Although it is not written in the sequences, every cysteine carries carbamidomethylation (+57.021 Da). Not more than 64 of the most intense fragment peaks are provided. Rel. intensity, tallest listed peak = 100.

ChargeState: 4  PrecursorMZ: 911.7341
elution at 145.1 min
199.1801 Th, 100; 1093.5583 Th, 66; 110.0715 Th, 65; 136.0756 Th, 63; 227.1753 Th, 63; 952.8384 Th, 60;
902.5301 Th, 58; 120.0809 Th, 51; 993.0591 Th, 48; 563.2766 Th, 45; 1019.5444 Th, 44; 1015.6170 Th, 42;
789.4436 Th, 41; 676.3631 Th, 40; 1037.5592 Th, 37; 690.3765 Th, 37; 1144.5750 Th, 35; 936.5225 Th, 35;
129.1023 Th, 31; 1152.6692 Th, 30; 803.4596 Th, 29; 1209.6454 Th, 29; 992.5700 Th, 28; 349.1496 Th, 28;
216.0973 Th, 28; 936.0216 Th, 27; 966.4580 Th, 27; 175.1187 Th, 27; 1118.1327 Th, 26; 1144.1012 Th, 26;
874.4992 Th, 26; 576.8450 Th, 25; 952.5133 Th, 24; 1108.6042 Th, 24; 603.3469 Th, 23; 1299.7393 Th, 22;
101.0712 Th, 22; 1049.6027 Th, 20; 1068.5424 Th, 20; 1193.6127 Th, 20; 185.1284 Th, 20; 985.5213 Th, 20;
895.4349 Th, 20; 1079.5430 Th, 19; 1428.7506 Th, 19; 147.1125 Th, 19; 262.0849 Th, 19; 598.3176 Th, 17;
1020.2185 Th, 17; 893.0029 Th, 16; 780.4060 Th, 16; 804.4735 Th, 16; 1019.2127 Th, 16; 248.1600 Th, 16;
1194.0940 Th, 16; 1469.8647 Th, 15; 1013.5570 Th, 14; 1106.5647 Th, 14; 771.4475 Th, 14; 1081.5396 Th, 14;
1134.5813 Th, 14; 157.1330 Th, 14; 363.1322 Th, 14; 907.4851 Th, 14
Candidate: LLTNM(ox)TVTNDYQHLLSGSVAGLFHLLLLGNGSTK
Certainty: 90%
Competing matches: nothing close
Modifications: oxidation on M5
Calculated monoisotopic mass: 3642.9080 Da
Error: -0.2 ppm
Share of listed intensity explained: 54%
Bond coverage: 15 of 33
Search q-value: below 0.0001
From protein: Armadillo repeat-containing protein 10 (Armc10, Q9D0L7)
Protein positions: 165-198
Species: Mus musculus
Observed mass: 3642.907 Da
Residues the ladder does not order: T3-M5, V7-L14, S16-A20, G21-L22, G29-S32
Assignments: [(101.07, "imm Q"), (110.07, "imm H"), (120.08, "imm F"), (129.10, "y1-H2O"), (136.08, "imm Y"), (147.11, "y1"), (199.18, "a2"), (216.10, "internal TN"), (227.18, "b2"), (248.16, "y2"), (262.08, "internal NM(ox)"), (363.13, "internal TNM(ox)"), (563.28, "y6"), (576.85, "y11++"), (676.36, "y7"), (771.45, "y8-H2O"), (789.44, "y8"), (902.53, "y9"), (907.49, "prec-NH3++++"), (936.02, "y19++"), (936.52, "y19++ isotope"), (985.52, "y28+++"), (992.57, "y20++"), (1015.62, "y10"), (1019.21, "y29+++"), (1019.54, "y29+++ isotope"), (1079.54, "b20-NH3++"), (1152.67, "y11"), (1299.74, "y12"), (1469.86, "y14")]
Apparently also in the isolation window: AIVNTYM(ox)SLAACVITAYALSSLVER (3+, m/z 911.47): y1 175.12, b2 185.13, y5 603.35, y6 690.38, y7 803.46, y8 874.50, y9 1037.56, y10 1108.60, y11 1209.65

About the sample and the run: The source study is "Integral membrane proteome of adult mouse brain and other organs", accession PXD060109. Source organism: Mus musculus. Conditions of this sample: genotype: wild type; material: lung; extract: integral membrane fraction (carbonate-extracted); time: adult. Proteins were subjected to digestion with trypsin.